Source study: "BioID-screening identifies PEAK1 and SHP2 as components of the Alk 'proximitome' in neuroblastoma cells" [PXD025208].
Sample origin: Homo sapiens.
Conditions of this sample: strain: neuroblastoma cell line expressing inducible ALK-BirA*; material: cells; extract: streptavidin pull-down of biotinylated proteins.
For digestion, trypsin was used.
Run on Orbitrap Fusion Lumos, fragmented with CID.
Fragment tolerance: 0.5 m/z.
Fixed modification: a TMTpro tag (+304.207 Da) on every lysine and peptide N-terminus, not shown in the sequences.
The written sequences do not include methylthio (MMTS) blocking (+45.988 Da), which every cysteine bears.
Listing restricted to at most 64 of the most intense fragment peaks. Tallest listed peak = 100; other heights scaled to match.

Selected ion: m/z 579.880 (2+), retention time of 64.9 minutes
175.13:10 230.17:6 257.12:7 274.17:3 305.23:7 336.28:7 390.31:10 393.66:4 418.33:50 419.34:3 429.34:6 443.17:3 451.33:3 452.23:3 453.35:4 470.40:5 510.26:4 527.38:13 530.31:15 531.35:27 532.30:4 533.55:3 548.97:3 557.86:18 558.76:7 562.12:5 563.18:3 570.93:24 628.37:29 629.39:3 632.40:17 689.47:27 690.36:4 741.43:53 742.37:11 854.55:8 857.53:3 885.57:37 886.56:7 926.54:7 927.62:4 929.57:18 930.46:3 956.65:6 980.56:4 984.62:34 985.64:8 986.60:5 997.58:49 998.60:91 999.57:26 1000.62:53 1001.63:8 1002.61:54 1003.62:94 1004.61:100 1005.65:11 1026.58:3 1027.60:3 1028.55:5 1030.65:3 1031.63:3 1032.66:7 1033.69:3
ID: LLTGPVVR (toss-up, 50%); ILTGPVVR (toss-up, 50%)
Leucine and isoleucine cannot be told apart here.
Peak labels (first sequence):
y(1)	175.13
y(2)	274.17
y(4)	470.40
y(5)	527.38
y(6)	628.37
y(7)	741.43
b(1)	418.33
b(2)	531.35
b(3)	632.40
b(4)	689.47
b(6)	885.57
b(7)	984.62
y(2)-NH3	257.12
y(4)-NH3	453.35
y(5)-NH3	510.26
a(1)	390.31
a(6)	857.53
a(7)	956.65
precursor-H2O++	570.93
b(1) isotope	419.34
b(2) isotope	532.30
y(6) isotope	629.39
b(4) isotope	690.36
y(7) isotope	742.37
b(6) isotope	886.56
b(7) isotope	985.64